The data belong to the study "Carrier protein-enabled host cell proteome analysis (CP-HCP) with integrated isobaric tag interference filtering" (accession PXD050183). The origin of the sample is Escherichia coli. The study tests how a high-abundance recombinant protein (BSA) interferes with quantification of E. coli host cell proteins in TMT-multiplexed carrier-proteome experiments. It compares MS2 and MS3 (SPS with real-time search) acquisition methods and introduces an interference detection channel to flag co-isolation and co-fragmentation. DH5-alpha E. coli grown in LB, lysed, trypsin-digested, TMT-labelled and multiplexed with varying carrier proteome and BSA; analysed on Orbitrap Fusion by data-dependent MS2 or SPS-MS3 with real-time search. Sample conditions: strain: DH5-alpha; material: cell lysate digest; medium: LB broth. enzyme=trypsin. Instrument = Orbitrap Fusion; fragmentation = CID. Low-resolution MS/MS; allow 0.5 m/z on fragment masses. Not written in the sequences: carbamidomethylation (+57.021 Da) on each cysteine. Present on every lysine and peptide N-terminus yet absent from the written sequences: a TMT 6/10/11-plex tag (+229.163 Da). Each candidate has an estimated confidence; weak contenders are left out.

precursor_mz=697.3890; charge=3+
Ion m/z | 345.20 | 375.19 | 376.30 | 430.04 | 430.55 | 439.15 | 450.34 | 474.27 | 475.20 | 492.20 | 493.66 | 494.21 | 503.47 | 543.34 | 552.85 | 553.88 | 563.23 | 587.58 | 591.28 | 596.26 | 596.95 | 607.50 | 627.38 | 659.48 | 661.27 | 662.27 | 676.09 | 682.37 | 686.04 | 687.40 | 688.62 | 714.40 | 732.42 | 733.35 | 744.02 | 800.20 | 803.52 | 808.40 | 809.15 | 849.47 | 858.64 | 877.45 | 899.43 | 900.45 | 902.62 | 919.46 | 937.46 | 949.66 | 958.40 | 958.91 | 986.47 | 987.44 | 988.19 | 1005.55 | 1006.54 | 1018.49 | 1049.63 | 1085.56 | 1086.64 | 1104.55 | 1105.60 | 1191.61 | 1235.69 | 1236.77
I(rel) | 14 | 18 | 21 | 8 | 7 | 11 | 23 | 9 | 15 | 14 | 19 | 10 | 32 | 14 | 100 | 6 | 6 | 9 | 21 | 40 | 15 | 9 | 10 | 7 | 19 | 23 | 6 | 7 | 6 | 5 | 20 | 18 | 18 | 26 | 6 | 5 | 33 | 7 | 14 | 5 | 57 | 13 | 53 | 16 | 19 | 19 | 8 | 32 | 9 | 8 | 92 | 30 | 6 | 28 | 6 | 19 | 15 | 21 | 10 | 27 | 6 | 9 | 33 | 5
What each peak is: 375.19 y3 +SIR, 474.27 y4 +V, 899.43 y8, 450.34 y8^2, 986.47 y9 +S, 493.66 y9^2, 1085.56 y10 +V, 543.34 y10^2, 607.50 y11^2 +Q, 732.42 y13^2 +SY, 627.38 b4, 714.40 b5 +S, 877.45 b6 +Y, 1005.55 b7 +Q, 503.47 b7^2, 1104.55 b8 +V, 552.85 b8^2, 1191.61 b9 +S, 596.26 b9^2, 809.15 b13^2, 858.64 b14^2 +V, 958.40 b16^2 +SI, 949.66 b16-H2O^2, 900.45 y8 13C, 987.44 y9 13C, 1006.54 b7 13C, 1086.64 y10 13C, 1105.60 b8 13C
Peptide: VNIASYQVSPNDVVSIR
Assignment confidence: near certain, 99%
Calculated monoisotopic mass: 2089.1371 Da
Mass error: +3.9 ppm
Intensity explained: 61%
Protein match: Small ribosomal subunit protein uS4 (rpsD, P0A7W0)
Measured neutral mass: 2089.145 Da
Termini: one end was not made by the enzyme